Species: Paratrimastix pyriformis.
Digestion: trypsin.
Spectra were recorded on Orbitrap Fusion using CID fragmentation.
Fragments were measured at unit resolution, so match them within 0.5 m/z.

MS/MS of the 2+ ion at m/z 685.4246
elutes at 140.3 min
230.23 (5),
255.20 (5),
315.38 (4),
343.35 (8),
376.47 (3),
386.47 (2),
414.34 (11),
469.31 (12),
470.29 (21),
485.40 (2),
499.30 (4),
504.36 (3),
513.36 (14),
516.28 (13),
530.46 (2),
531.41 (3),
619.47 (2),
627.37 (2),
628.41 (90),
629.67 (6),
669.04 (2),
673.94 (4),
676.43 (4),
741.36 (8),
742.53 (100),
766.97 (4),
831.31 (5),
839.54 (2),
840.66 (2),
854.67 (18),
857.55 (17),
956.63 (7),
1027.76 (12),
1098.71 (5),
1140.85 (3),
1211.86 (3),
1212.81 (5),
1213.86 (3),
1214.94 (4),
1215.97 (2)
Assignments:
y4 516.28
y6 742.53
y7 857.55
y8 956.63
y9 1027.76
b1 343.35
b2 414.34
b3 513.36
b4 628.41
b5 741.36
b6 854.67
b8 1098.71
y2-NH3 255.20
y4-NH3 499.30
y7-H2O 839.54
y7-NH3 840.66
a3 485.40
p-H2O(2+) 676.43
Candidate peptides:
* [TMT6plex]-LAVN[Deamidated]LIPFPR [99%]
PTMs: a TMT 6/10/11-plex tag on the N-terminus and deamidation on N4
Formula: C63[13C]4H109N14[15N]O15
Mass error: +1.0 ppm
Share of listed intensity explained: 76%
Precursor neutral mass: 1368.835 Da